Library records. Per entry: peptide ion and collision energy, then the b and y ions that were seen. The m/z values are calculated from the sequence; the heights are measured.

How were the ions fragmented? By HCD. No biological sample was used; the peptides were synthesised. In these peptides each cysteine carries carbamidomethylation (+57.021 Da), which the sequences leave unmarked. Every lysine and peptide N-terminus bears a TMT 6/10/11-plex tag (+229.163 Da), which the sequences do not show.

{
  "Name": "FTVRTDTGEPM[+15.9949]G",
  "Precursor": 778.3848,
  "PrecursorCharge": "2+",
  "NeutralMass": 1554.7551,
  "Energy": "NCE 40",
  "peaks": [[223.075, 280, "y2"], [320.127, 550, "y3"], [377.239, 240, "b1"], [475.269, 1000, "b6(2+)"], [478.286, 360, "b2"], [525.793, 60, "b7(2+)"], [554.303, 200, "b8(2+)"], [577.355, 240, "b3"], [618.825, 530, "b9(2+)"], [667.351, 200, "b10(2+)"], [733.456, 40, "b4"], [949.530, 120, "b6"], [1107.600, 60, "b8"], [1236.642, 250, "b9"]]
}

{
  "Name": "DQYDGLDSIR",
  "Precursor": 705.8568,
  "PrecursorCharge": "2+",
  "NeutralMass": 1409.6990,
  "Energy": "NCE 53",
  "peaks": [[175.119, 1000, "y1"], [288.203, 120, "y2"], [345.197, 790, "b1"], [375.235, 540, "y3"], [473.256, 450, "b2"], [490.262, 40, "y4"], [636.319, 90, "b3"], [660.367, 100, "y6"], [751.346, 240, "b4"], [808.367, 170, "b5"]]
}

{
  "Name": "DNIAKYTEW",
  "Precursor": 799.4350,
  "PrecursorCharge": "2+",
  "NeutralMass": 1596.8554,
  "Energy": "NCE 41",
  "peaks": [[205.097, 40, "y1"], [345.197, 690, "b1"], [459.240, 1000, "b2"], [500.813, 360, "b5(2+)"], [572.324, 680, "b3"], [582.345, 180, "b6(2+)"], [632.869, 120, "b7(2+)"], [643.361, 680, "b4"], [697.390, 120, "b8(2+)"], [955.509, 120, "y5"], [1000.619, 30, "b5"], [1026.546, 130, "y6"], [1139.630, 30, "y7"], [1253.673, 60, "y8"]]
}

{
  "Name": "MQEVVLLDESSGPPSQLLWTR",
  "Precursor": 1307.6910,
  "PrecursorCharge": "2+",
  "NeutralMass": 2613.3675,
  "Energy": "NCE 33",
  "peaks": [[175.119, 170, "y1"], [276.167, 160, "y2"], [361.211, 360, "b1"], [462.246, 150, "y3"], [489.269, 380, "b2"], [575.330, 140, "y4"], [618.312, 720, "b3"], [688.414, 90, "y5"], [717.380, 810, "b4"], [816.449, 1000, "b5"], [929.533, 800, "b6"], [1042.617, 480, "b7"], [1097.610, 360, "y9"], [1154.632, 270, "y10"], [1157.644, 530, "b8"], [1241.664, 100, "y11"], [1286.686, 180, "b9"], [1328.696, 210, "y12"], [1457.738, 310, "y13"], [1572.765, 220, "y14"], [1685.849, 180, "y15"], [1798.909, 140, "b15"]]
}